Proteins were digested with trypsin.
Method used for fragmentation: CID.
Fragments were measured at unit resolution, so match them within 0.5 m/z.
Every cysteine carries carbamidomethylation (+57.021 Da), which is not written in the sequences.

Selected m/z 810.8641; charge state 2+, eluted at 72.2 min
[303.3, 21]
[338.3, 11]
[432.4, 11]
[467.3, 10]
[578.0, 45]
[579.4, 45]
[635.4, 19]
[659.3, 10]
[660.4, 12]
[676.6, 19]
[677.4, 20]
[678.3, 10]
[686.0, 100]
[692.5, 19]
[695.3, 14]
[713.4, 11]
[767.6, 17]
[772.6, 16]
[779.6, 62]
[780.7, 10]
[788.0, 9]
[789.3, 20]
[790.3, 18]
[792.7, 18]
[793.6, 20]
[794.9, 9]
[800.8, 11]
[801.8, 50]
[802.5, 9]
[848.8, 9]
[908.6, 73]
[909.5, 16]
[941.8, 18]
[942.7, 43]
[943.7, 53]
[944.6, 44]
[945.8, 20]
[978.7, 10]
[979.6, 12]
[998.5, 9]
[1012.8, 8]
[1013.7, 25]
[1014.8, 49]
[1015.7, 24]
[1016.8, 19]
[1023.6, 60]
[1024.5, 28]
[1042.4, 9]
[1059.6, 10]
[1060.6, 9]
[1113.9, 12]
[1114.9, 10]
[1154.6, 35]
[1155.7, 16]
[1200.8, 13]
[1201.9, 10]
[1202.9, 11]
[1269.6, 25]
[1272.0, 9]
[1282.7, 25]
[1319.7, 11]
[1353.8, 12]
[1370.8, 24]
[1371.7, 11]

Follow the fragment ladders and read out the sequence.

Precursor record: m/z 810.8641 | charge 2+ | neutral mass 1619.714 Da.

Take water plus a proton (19.018) as the start and read the y series from the C-terminus:
y2 303.3: +284.3 = a gap consistent with F + H, or H + M(+15.99), or K/Q + R
y3 432.4: +129.1 = E
y4 579.4: +147.0 = F
y5 692.5: +113.1 = L/I
y6 779.6: +87.1 = S
y7 908.6: +129.0 = E
y8 1023.6: +115.0 = D
y9 1154.6: +131.0 = M
y10 1269.6: +115.0 = D
y11 1370.8: +101.2 = T
How far from the last y ion to MH+? 249.9 = a gap consistent with H + L/I, or S + Y

Reading from the N-terminal end, the b series starts at a proton (1.007):
b? 467.3: +466.3 = a gap (residues unknown)
b? 713.4: +246.1 = a gap consistent with D + M, or F + V, or M(+15.99) + V
b? 1042.4: +329.0 = a gap (residues unknown)

Together the steps give <249.9>TDMDESLFE<284.3>, with each open stretch written as its mass. L stands for leucine or isoleucine, which have the same mass.

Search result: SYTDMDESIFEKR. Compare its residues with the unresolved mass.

- SY: calculated 250.095, observed 249.9
- KR: calculated 284.196, observed 284.3
Whole peptide: calculated 1619.714 Da, measured 1619.714.

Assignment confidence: high
Explained peaks: y2 = 303.3, y3 = 432.4, b4 = 467.3, y9++ = 578.0, y4 = 579.4, y10++ = 635.4, y11++ = 686.0, y5 = 692.5, b6-H2O = 695.3, b6 = 713.4, y12++ = 767.6, y6 = 779.6, y6 isotope = 780.7, precursor-H2O++ = 801.8, y7 = 908.6, y7 isotope = 909.5, y8 = 1023.6, y8 isotope = 1024.5, b9 = 1042.4, y9 = 1154.6, y9 isotope = 1155.7, y10 = 1269.6, y11 = 1370.8, y11 isotope = 1371.7